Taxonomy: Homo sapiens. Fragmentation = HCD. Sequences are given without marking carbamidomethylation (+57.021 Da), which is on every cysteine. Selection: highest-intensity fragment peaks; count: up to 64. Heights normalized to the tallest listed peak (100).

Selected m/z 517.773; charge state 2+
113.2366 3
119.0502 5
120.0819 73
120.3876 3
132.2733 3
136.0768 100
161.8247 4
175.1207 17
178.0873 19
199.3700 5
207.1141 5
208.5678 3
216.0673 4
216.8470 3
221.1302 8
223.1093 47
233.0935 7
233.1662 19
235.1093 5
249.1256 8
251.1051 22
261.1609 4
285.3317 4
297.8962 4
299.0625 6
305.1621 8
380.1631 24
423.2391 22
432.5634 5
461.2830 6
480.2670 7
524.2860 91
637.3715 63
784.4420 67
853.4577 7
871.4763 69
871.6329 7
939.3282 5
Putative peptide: YSFLTTFR
Confidence: 0.99
Cleavages seen: 6 of 7
From protein: Collagen alpha-1(IX) chain (COL9A1, P20849)
Position in protein: 111-118
Residues the ladder does not order: T6-F7
Peak assignments: 175.1207 -> y1; 423.2391 -> y3; 524.2860 -> y4; 637.3715 -> y5; 784.4420 -> y6; 871.4763 -> y7; 251.1051 -> b2; 305.1621 -> y2-NH3; 853.4577 -> y7-H2O; 233.0935 -> b2-H2O; 380.1631 -> b3-H2O; 223.1093 -> a2; 207.1141 -> int(SF-CO); 221.1302 -> int(TF-CO); 233.1662 -> int(FL-CO); 235.1093 -> int(SF); 249.1256 -> int(TF); 261.1609 -> int(FL); 120.0819 -> Imm-F; 136.0768 -> Imm-Y